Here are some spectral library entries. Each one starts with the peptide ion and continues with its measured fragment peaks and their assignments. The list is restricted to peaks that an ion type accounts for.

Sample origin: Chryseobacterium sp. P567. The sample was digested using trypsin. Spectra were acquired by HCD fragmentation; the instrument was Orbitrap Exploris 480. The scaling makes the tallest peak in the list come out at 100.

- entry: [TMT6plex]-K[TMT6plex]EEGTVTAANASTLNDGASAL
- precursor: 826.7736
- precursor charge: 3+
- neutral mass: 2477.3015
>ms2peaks
132.102 | 7.0 <y1>
159.076 | 19.6 <GT internal>
186.087 | 9.3 <AN internal>
187.144 | 5.4 <TL-CO internal>
203.139 | 9.3 <y2>
215.139 | 5.4 <TL internal>
230.077 | 15.5 <ND internal>
230.170 | 22.8 <cleaved tag>
244.093 | 4.8 <DGA internal>
287.099 | 9.6 <NDG internal>
290.171 | 5.1 <y3>
502.295 | 9.8 <b5++>
551.830 | 22.6 <b6++>
593.348 | 12.7 <b7-H2O++>
602.352 | 33.5 <b7++>
628.866 | 13.0 <b8-H2O++>
637.872 | 77.0 <b8++>
673.390 | 91.9 <b9++>
730.411 | 100.0 <b10++>
765.930 | 84.2 <b11++>
800.440 | 32.8 <b12-H2O++>
809.445 | 29.6 <b12++>
850.963 | 47.9 <b13-H2O++>
859.970 | 13.6 <b13++>
907.503 | 5.7 <b14-H2O++>
1102.653 | 8.4 <b6>
1203.695 | 5.0 <b7>
1274.735 | 5.9 <b8>
1345.775 | 6.6 <b9>
Estimated probability: 0.99

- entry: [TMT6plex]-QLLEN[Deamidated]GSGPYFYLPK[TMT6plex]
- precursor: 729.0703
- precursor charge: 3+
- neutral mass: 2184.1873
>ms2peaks
120.081 | 19.3 <immonium F>
136.076 | 13.7 <immonium Y>
155.081 | 4.2 <GP internal>
230.170 | 10.7 <cleaved tag>
233.128 | 18.2 <PY-CO internal>
237.168 | 6.7 <y2++>
261.123 | 5.1 <PY internal>
283.144 | 4.2 <YF-CO internal>
311.139 | 2.7 <YF internal>
318.145 | 2.2 <GPY internal>
358.228 | 4.8 <b1>
376.276 | 15.3 <y1>
408.191 | 2.8 <PYF internal>
443.317 | 1.0 <a2>
471.312 | 8.8 <b2>
473.328 | 100.0 <y2>
584.396 | 12.1 <b3>
586.412 | 13.0 <y3>
713.439 | 9.6 <b4>
749.475 | 11.6 <y4>
828.464 | 11.1 <b5>
885.486 | 5.9 <b6>
896.542 | 4.1 <y5>
944.523 | 3.2 <a7>
954.507 | 5.2 <b7-H2O>
972.519 | 11.9 <b7>
1001.541 | 1.2 <a8>
1011.528 | 10.9 <b8-H2O>
1029.539 | 35.6 <b8>
1261.662 | 2.7 <a10>
1289.657 | 7.8 <b10>
1408.724 | 1.0 <a11>
1436.727 | 1.6 <b11>
1437.726 | 1.9 <b11 isotope>
Estimated probability: 0.99